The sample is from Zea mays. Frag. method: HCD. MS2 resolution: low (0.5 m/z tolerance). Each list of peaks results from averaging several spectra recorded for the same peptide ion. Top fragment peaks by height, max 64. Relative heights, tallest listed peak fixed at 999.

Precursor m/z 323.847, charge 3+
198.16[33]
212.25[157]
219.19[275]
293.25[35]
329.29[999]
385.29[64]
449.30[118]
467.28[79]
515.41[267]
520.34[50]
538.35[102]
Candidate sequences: {"TIFAAHGPR": "uncertain"}
Identified fragments:
198.16[33] ?
212.25[157] ?
219.19[275] ?
293.25[35] ?
329.29[999] y3
385.29[64] ?
449.30[118] y4-NH3
467.28[79] ?
515.41[267] ?
520.34[50] y5-NH3
538.35[102] ?